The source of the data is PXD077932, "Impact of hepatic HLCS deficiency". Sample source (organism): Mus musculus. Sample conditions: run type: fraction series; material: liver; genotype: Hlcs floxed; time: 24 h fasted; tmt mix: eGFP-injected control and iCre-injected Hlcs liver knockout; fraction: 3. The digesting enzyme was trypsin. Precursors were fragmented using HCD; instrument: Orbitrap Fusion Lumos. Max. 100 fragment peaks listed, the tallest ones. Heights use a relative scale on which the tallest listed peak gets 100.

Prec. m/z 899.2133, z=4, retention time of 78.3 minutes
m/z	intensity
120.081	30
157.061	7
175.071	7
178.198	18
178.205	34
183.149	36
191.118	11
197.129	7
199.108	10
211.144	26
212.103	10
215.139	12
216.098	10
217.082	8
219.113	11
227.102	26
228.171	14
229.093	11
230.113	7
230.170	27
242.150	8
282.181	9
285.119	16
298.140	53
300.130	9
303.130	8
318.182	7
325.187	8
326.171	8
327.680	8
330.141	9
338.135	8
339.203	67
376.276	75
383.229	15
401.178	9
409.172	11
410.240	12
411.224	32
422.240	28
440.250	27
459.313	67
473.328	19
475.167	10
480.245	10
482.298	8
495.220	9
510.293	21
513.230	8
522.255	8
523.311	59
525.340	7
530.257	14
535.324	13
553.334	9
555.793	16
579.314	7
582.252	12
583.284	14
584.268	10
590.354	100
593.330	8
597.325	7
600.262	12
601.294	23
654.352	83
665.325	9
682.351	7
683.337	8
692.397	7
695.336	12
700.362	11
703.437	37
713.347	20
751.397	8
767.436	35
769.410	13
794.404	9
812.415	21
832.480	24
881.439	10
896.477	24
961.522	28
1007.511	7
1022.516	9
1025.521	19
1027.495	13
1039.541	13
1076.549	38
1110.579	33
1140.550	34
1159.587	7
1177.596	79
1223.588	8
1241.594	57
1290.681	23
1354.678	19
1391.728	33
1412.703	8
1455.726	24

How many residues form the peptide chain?
Residues: 31.

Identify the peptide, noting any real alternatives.
SSQPEALVSLTNNAVAFAPLQTLTDEEIMM(ox)K(tmt)
Confidence in the match: almost certain
Next best: none found

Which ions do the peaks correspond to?
120.081: immonium F
157.061: b2-H2O
175.071: b2
230.170: cleaved tag
242.150: internal AVA
282.181: internal APL
285.119: b3-H2O
298.140: internal PEA
300.130: internal NNA
303.130: b3
318.182: internal VAF
327.680: y3^2
330.141: internal TNN
339.203: internal PLQ
376.276: y1
401.178: internal TNNA
410.240: internal APLQ
411.224: internal PEAL
440.250: internal PLQT
459.313: y2-CH4SO
475.167: internal TDEE
510.293: internal PEALV
523.311: y2
553.334: internal PLQTL
582.252: b6-H2O
590.354: y3-CH4SO
597.325: internal PEALVS
600.262: b6
654.352: y3
695.336: b7-H2O
703.437: y4-CH4SO
713.347: b7
767.436: y4
794.404: b8-H2O
812.415: b8
832.480: y5-CH4SO
881.439: b9-H2O
896.477: y5
961.522: y6-CH4SO
1007.511: y6-H2O
1025.521: y6
1076.549: y7-CH4SO
1140.550: y7
1177.596: y8-CH4SO
1223.588: y8-H2O
1241.594: y8
1290.681: y9-CH4SO
1354.678: y9
1391.728: y10-CH4SO
1412.703: b14
1455.726: y10

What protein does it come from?
Short/branched chain specific acyl-CoA dehydrogenase, mitochondrial (Acadsb, Q9DBL1), residues 35 to 65.

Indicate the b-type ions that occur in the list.
b2, b3, b6, b7, b8 and b14.